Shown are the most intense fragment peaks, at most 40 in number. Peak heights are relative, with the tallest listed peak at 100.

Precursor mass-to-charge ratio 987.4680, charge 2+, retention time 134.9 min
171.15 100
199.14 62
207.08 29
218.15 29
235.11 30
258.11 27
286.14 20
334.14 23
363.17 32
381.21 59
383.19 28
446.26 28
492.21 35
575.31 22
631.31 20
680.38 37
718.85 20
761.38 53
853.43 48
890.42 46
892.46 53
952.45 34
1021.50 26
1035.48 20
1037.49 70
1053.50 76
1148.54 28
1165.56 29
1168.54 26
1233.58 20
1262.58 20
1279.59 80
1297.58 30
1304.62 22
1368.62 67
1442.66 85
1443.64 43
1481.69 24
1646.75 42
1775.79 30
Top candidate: VVEGFYNQFEWEDIAK
Confidence: very strong, 99%
Error: +0.4 ppm
Bond coverage: 11 of 15
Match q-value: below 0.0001
Order taken from the database: G4-F5, D13-I14, A15-K16
What each peak is: 171.15 -> a2, 199.14 -> b2, 218.15 -> y2, 286.14 -> internal-VEG, 334.14 -> internal-EGF, 446.26 -> y4, 575.31 -> y5, 761.38 -> y6, 890.42 -> y7, 1037.49 -> y8, 1165.56 -> y9, 1262.58 -> y10-NH3, 1279.59 -> y10, 1442.66 -> y11, 1646.75 -> y13, 1775.79 -> y14

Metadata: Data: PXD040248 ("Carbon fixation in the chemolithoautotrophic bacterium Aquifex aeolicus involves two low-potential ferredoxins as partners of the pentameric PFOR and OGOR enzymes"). Sample species: Aquifex aeolicus. The sample: strain: VF5; material: cells; medium: SME mineral medium with thiosulfate under H2/CO2; time: late exponential phase; extract: total protein extract (5% SDS), S-Trap digestion. Proteins were subjected to digestion with trypsin. Setup: Q Exactive, HCD.